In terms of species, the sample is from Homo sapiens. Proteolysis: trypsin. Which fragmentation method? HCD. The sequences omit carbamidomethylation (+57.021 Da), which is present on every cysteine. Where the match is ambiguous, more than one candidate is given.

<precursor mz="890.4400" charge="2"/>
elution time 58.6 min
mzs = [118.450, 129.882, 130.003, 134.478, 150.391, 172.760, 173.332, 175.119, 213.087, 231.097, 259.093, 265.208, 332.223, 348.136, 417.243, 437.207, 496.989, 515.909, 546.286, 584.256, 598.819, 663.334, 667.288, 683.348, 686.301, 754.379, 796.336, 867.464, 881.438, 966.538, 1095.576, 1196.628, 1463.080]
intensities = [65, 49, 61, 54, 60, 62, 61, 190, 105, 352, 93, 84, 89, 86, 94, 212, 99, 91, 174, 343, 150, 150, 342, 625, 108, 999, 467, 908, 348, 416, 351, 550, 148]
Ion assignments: 175.119 y1 +R; 417.243 y3 +IE; 546.286 y4 +E; 683.348 y5 +H; 754.379 y6 +A; 867.464 y7 +L; 966.538 y8 +V; 1095.576 y9 +E; 1196.628 y10 +T; 598.819 y10^2; 663.334 y11^2 +E; 584.256 b5; 437.207 b4-H2O; 667.288 b6-H2O; 796.336 b7-H2O; 881.438 precursor-H2O^2; 213.087 int TE-H2O; 231.097 int TE; 259.093 int EE
Interpretation: (pyro)-QLTEETEVLAHEIER
Est. probability: 99%
Formula: C76H122N20O29
Theoretical neutral mass: 1778.8687 Da
Bond coverage: 10 of 14
Species: Homo sapiens
Measured neutral mass: 1778.865 Da